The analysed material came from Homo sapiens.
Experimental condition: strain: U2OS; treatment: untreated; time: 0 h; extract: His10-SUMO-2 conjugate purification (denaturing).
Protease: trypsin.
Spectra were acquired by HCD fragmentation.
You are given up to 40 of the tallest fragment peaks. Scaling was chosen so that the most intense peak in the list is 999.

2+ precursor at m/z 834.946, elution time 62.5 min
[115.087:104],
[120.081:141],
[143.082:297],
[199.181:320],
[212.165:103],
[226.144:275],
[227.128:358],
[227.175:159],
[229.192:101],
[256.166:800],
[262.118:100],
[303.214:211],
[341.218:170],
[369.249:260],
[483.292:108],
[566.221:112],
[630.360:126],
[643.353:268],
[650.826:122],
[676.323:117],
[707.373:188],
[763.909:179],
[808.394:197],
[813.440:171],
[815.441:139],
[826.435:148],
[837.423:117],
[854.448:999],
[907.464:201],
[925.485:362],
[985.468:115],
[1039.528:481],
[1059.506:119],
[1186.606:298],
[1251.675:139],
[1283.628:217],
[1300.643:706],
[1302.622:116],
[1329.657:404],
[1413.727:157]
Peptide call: (+43.01)-VLINFNAPNPQDRK (high)
Formula: C73H117N23O22
Calculated monoisotopic mass: 1667.8744 Da
Matched intensity: 72%
Backbone bonds with an ion: 9 of 13
Species: Homo sapiens
Precursor neutral mass: 1667.877 Da
Order taken from the database: P8-N9, P10-D12, R13-K14
What each peak is:
[115.087:104] (a1),
[120.081:141] (imm(F)),
[143.082:297] (b1),
[199.181:320] (internal-LI-CO),
[212.165:103] (n/a),
[226.144:275] (n/a),
[227.128:358] (n/a),
[227.175:159] (internal-LI),
[229.192:101] (n/a),
[256.166:800] (b2),
[262.118:100] (internal-NF),
[303.214:211] (y2),
[341.218:170] (internal-LIN),
[369.249:260] (b3),
[483.292:108] (b4),
[566.221:112] (n/a),
[630.360:126] (b5),
[643.353:268] (y5),
[650.826:122] (y11++),
[676.323:117] (n/a),
[707.373:188] (y12++),
[763.909:179] (y13++),
[808.394:197] (n/a),
[813.440:171] (n/a),
[815.441:139] (b7),
[826.435:148] (prec-NH3++),
[837.423:117] (y7-NH3),
[854.448:999] (y7),
[907.464:201] (n/a),
[925.485:362] (y8),
[985.468:115] (n/a),
[1039.528:481] (y9),
[1059.506:119] (n/a),
[1186.606:298] (y10),
[1251.675:139] (n/a),
[1283.628:217] (n/a),
[1300.643:706] (y11),
[1302.622:116] (n/a),
[1329.657:404] (n/a),
[1413.727:157] (y12)